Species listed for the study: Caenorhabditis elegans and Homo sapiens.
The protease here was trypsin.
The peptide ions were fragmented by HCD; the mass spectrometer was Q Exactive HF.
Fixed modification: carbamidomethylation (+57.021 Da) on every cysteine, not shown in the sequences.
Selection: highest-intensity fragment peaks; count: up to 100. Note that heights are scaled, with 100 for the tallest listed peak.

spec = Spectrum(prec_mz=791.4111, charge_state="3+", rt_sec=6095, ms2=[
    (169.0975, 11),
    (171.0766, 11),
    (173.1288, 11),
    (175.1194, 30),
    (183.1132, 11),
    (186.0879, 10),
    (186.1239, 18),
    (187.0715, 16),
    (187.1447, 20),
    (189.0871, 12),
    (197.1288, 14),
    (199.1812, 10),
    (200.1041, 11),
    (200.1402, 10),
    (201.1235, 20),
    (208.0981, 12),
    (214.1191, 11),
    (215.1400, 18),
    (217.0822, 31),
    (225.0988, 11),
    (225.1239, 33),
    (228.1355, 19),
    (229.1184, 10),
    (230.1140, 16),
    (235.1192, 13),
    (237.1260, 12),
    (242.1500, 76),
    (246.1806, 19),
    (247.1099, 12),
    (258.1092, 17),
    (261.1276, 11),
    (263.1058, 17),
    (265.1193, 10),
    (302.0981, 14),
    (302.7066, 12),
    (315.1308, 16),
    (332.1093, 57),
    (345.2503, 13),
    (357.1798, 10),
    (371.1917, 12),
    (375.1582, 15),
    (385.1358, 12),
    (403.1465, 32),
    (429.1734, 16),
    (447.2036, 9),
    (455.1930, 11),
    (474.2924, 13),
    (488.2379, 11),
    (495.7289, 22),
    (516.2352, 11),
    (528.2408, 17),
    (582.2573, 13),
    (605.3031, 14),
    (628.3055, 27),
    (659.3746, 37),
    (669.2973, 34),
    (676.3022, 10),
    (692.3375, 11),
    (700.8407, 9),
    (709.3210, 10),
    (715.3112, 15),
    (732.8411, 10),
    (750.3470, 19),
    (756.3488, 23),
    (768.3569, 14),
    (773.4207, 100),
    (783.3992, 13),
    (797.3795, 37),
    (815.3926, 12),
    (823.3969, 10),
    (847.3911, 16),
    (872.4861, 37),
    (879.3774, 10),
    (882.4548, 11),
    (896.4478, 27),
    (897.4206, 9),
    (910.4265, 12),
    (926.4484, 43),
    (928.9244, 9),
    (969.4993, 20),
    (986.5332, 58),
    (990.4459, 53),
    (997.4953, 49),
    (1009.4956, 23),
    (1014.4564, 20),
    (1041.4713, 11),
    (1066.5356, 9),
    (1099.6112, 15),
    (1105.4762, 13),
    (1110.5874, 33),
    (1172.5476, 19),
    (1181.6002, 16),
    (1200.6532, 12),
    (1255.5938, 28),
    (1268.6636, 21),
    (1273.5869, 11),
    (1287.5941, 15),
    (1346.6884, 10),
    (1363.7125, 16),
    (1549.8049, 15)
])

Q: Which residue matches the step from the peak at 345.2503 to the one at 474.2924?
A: The difference is 129.0421, which corresponds to glutamate (E), residue mass 129.0426.

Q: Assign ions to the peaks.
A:
m/z 173.1288: y3++
m/z 225.1239: b2-NH3
m/z 242.1500: b2
m/z 246.1806: y2
m/z 315.1308: internal-GQE
m/z 345.2503: y3
m/z 357.1798: internal-QEV
m/z 371.1917: b3
m/z 429.1734: internal-NGQE
m/z 447.2036: b8-NH3++
m/z 474.2924: y4
m/z 628.3055: b11-H2O++
m/z 659.3746: y6
m/z 669.2973: b6-NH3
m/z 773.4207: y7
m/z 823.3969: b7
m/z 872.4861: y8
m/z 910.4265: b8
m/z 969.4993: y9-NH3
m/z 986.5332: y9
m/z 1009.4956: b9
m/z 1099.6112: y10
m/z 1172.5476: b10
m/z 1200.6532: y11
m/z 1255.5938: b11-H2O
m/z 1273.5869: b11
m/z 1346.6884: y12-NH3
m/z 1363.7125: y12
m/z 1549.8049: y14

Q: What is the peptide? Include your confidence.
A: LQESEVHSVYTLNVNGQEVVK
Match confidence: confident

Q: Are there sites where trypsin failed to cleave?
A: None present.

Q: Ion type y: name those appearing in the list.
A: y2, y3, y4, y6, y7, y8, y9, y10, y11, y12 and y14.

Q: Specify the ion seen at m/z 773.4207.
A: m/z 773.4207 = y7; the last 7 residues (NGQEVVK), charge 1+.